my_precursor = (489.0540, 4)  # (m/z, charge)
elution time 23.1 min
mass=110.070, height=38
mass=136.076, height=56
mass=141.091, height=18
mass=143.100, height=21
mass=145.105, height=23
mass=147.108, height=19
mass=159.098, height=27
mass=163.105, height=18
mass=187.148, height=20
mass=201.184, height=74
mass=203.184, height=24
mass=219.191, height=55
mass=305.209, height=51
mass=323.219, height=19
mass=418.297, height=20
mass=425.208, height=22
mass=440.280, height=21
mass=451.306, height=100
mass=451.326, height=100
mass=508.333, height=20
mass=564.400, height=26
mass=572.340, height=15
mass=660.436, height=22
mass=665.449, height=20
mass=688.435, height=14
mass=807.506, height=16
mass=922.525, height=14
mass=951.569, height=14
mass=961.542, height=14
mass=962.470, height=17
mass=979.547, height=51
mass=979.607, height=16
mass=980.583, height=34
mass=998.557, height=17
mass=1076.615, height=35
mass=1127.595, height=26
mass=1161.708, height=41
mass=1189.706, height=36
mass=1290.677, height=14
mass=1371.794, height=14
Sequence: (+304.21)-RQVFSGPIVTLK(+304.21)
Match confidence: 0.99
PTMs: an iTRAQ 8-plex tag on the N-terminus and an iTRAQ 8-plex tag on K12; Monoisotopic mass: 1952.2032 Da; Intensity explained: 35%; Bond coverage: 8 of 11; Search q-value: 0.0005; Protein match: 4-hydroxy-4-methyl-2-oxoglutarate aldolase (Ahy_B04g073672, A0A444ZR08); Species: Arachis hypogaea; Observed mass: 1952.187 Da; Order not shown by the fragments: R1-V3, F4-S5
Marked peaks:
ion	m/z
y1	451.326
y2	564.400
y3	665.449
b3	688.435
b5	922.525
b6	979.547
b7	1076.615
b8	1189.706
b2-NH3	572.340
b6-H2O	961.542
b10-H2O	1371.794
a3	660.436
a6	951.569
a8	1161.708

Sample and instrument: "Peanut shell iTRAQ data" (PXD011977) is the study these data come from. The biological source of the sample is Arachis hypogaea. Proteolytic enzyme: trypsin. The measurements were made on TripleTOF 5600.